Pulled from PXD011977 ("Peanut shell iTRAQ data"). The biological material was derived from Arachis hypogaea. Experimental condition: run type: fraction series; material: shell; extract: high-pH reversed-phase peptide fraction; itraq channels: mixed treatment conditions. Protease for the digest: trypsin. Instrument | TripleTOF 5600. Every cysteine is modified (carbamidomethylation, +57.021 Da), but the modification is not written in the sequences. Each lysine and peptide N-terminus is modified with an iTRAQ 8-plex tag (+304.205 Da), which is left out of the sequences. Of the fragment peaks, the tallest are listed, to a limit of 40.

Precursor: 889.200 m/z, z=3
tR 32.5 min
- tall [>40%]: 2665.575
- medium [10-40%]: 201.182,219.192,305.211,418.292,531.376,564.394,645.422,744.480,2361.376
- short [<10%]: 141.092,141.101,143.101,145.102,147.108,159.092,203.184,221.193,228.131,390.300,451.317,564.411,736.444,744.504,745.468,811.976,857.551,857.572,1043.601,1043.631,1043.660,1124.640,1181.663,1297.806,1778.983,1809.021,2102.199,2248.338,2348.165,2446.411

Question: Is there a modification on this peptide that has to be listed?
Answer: None to report.

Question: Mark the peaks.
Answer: 2665.575 is p | 418.292 is b1 | 645.422 is b3 | 305.211 is whole tag | 564.394 is y2 | 531.376 is b2 | 744.504 is b4 | 857.572 is b5 | 451.317 is y1 | 1809.021 is y11 | 1043.631 is b7 | 1297.806 is y6 | 390.300 is a1 | 2248.338 is y15 | 736.444 is y4 | 1124.640 is y15²⁺ | 811.976 is y9²⁺ | 2102.199 is b14

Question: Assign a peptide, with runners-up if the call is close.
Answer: IINVIGEPIDEKGDLK, 0.99

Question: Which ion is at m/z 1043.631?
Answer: The ion b7 accounts for m/z 1043.631: the first 7 residues (IINVIGE), charge 1+.